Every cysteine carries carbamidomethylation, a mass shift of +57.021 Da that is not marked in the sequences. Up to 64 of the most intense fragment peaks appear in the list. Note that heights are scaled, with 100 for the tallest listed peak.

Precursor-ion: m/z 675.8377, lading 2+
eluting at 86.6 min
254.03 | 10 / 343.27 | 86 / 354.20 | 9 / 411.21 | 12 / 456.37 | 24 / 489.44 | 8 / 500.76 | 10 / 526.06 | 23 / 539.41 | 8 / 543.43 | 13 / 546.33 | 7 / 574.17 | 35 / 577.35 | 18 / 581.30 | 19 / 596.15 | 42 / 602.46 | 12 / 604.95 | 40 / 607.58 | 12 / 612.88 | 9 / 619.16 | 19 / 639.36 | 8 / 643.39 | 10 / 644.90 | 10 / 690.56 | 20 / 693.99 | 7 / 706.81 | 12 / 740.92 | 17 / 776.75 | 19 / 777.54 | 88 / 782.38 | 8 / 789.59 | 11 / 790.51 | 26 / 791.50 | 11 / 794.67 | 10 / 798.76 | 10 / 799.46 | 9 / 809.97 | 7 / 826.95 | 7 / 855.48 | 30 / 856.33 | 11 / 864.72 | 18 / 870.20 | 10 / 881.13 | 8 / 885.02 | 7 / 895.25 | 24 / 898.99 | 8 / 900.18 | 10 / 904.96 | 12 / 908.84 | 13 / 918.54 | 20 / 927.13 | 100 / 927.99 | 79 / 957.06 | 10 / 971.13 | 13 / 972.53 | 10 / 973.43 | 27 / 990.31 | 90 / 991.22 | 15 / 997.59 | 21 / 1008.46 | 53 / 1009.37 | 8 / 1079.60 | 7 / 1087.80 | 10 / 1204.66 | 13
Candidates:
- (+27.99)-NPNGYSFSIPVK, probability 90%
Modifications: formylation on the N-terminus
Chemical formula: C62H91N15O19
Theoretical neutral mass: 1349.6616 Da
Precursor error: -0.5 ppm
Share of listed intensity explained: 32%
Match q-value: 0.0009
Source protein: Apolipoprotein B-100 (APOB, P04114)
Protein positions: 3713-3724
Measured neutral mass: 1349.661 Da
Order taken from the database: P2-N3, P10-V11
Assignments:
777.54  y7
343.27  y3
1008.46  b9
604.95  y11^2+
574.17  b5
456.37  y4
997.59  y9
690.56  y6
1204.66  b11
543.43  y5
411.21  b4
354.20  b3
1009.37  b9 isotope
546.33  a5

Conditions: The sample analysed here came from Homo sapiens. Experimental condition: material: blood plasma, immunodepleted of 14 abundant proteins. The protease here was trypsin. Fragmentation was carried out by CID, with LTQ Orbitrap Elite as the instrument. The fragment scans are low resolution (about ±0.5 m/z).